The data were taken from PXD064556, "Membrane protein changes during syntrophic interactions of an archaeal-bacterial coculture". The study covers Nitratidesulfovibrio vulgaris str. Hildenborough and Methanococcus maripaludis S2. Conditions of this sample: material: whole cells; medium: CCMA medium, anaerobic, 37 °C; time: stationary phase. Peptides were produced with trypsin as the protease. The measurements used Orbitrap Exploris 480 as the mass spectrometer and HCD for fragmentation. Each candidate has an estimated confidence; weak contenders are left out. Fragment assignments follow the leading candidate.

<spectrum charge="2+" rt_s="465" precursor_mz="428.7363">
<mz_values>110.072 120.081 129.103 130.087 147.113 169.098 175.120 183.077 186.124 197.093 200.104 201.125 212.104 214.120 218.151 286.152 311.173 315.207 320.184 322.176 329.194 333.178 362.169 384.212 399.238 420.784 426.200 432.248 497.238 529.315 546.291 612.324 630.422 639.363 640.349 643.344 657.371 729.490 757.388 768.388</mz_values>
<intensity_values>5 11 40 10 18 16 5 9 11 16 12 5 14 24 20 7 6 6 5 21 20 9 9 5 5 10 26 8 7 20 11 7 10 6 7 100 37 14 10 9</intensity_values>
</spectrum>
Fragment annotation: y1 at 147.113; y2 at 218.151; y3 at 333.178; y4 at 432.248; y5 at 546.291; y6 at 643.344; y6++ at 322.176; y7 at 757.388; b2 at 214.120; b3 at 311.173; y1-H2O at 129.103; y1-NH3 at 130.087; y2-NH3 at 201.125; b2-NH3 at 197.093; a2 at 186.124; int NP at 212.104; int PNVD at 426.200; int PNVDA at 497.238
Match: VNPNVDAK
Assignment confidence: 90%
Modified residues: none; Share of listed intensity explained: 60%; Bond coverage: 7 of 7; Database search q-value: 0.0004; Measured neutral mass: 855.458 Da